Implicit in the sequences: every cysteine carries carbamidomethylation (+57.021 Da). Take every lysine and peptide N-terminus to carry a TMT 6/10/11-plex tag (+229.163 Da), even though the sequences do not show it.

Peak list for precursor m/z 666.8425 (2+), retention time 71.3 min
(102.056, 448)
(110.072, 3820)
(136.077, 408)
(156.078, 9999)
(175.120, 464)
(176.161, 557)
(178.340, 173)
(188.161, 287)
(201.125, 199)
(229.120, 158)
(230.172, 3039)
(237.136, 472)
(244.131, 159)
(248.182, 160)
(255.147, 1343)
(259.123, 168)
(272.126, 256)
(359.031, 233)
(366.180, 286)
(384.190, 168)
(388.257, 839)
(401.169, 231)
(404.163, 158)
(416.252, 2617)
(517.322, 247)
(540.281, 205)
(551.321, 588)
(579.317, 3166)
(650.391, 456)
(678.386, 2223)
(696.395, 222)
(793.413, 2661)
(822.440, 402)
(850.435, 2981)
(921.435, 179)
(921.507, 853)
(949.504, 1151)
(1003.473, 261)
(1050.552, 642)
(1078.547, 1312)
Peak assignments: 156.078 is y(1) +H, 255.147 is y(2) +V, 384.190 is y(3) +E, 540.281 is y(5) +GV, 416.252 is b(1) +W, 579.317 is b(2) +Y, 678.386 is b(3) +V, 793.413 is b(4) +D, 850.435 is b(5) +G, 949.504 is b(6) +V, 1078.547 is b(7) +E, 237.136 is y(2)-18, 366.180 is y(3)-18, 388.257 is a(1), 551.321 is a(2), 650.391 is a(3), 822.440 is a(5), 921.507 is a(6), 1050.552 is a(7), 201.125 is VE-28 internal, 229.120 is VE internal, 272.126 is VDG internal, 401.169 is DGVE internal, 102.056 is E immonium, 110.072 is H immonium, 136.077 is Y immonium, 230.172 is cleaved tag
Suggested sequence: WYVDGVEVH
Match confidence: high
Calculated mass: 1331.6713 Da
Precursor mass error: -0.6 ppm
Share of listed intensity explained: 93%
Specificity: one end was not made by the enzyme
Order taken from the database: none

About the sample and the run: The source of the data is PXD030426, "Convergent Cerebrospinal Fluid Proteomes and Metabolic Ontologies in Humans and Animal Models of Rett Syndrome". The study's record names Homo sapiens and Rattus norvegicus. The proteins had been digested by trypsin. MS instrument: Orbitrap Fusion Lumos | fragmentation: HCD.